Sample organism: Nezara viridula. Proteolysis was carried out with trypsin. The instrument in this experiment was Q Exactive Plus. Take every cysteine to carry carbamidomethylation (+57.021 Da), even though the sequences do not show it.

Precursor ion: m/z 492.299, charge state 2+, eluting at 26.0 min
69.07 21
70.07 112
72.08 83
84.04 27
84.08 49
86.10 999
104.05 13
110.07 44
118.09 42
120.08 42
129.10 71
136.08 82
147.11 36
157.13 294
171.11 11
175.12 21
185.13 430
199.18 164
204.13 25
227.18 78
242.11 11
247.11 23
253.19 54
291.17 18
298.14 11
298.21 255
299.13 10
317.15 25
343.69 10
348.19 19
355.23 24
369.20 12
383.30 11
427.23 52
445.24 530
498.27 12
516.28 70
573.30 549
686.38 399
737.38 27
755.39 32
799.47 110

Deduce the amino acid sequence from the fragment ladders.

From precursor m/z 492.299 and charge 2+, the neutral mass comes to 982.583 Da.

y ladder, starting at 19.018 for water plus a proton, read from the C-terminus:
y1 147.11: +128.09 = K
y2 204.13: +57.02 = G
y3 291.17: +87.04 = S
y4 348.19: +57.02 = G
y5 445.24: +97.05 = P
y6 516.28: +71.04 = A
y7 573.30: +57.02 = G
y8 686.38: +113.08 = L/I
y9 799.47: +113.09 = L/I
What remains between the final y ion and the whole peptide (MH+)? 184.12 = a mass that would fit A + L/I

Take a proton (1.007) as the start and read the b series from the N-terminus:
b2 185.13: +184.12 = a mass that would fit A + L/I
b3 298.21: +113.08 = L/I

That gives [gap 184.12]LLGAPGSGK; these steps do not settle the rest. L is written for L/I.

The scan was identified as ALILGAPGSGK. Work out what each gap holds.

- AL: calculated 184.121, observed 184.12
The whole peptide comes to 982.581 Da, against 982.583 measured.

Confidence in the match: 0.99
Fragment assignments:
* 86.10 = imm L/I
* 573.30 = y7
* 445.24 = y5
* 185.13 = b2
* 686.38 = y8
* 157.13 = a2
* 298.21 = b3
* 199.18 = LI-CO internal
* 70.07 = imm P
* 799.47 = y9
* 227.18 = LI internal
* 129.10 = y1-H2O
* 516.28 = y6
* 427.23 = y5-H2O
* 84.08 = imm K-NH3
* 147.11 = y1
* 204.13 = y2
* 355.23 = ILGA internal
* 348.19 = y4
* 291.17 = y3
* 498.27 = y6-H2O
* 242.11 = PGS internal
* 171.11 = LG internal
* 343.69 = y8++
* 299.13 = PGSG internal